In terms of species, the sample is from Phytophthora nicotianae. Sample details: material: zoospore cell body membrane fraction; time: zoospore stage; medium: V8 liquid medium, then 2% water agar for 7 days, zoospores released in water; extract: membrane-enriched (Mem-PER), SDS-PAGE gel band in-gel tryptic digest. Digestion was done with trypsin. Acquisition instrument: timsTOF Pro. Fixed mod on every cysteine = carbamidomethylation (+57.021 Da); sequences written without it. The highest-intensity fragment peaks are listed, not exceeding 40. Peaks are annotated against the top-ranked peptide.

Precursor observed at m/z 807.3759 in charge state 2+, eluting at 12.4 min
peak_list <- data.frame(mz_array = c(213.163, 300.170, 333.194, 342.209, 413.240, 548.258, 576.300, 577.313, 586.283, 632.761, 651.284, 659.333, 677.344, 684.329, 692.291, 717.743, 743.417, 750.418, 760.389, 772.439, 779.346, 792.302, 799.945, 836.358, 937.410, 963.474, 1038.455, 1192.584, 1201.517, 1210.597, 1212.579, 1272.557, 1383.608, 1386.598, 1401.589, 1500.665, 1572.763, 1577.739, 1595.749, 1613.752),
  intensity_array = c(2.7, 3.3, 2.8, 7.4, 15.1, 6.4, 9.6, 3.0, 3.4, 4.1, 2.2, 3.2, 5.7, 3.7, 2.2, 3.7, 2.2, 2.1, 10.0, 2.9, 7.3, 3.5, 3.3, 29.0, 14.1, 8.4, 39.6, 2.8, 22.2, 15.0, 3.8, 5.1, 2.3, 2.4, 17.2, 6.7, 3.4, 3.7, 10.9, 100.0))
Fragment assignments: 1613.752 -> precursor; 1038.455 -> y10; 836.358 -> y8; 1201.517 -> y11; 1401.589 -> y13; 413.240 -> b4; 937.410 -> y9; 760.389 -> b7-18; 576.300 -> b5; 963.474 -> b9; 342.209 -> b3; 779.346 -> y7; 1500.665 -> y14; 677.344 -> b6; 1272.557 -> y12; 659.333 -> b6-18; 213.163 -> b2; 1383.608 -> y13-18; 651.284 -> y6; 692.291 -> y13-18^2
Peptide: IVEAYTTGQSCAADK
P(correct): 0.99
Calculated monoisotopic mass: 1612.7403 Da
Share of listed intensity explained: 78%
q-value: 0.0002
Measured neutral mass: 1612.737 Da
Specificity: one end was not made by the enzyme
Order not shown by the fragments: S10-K15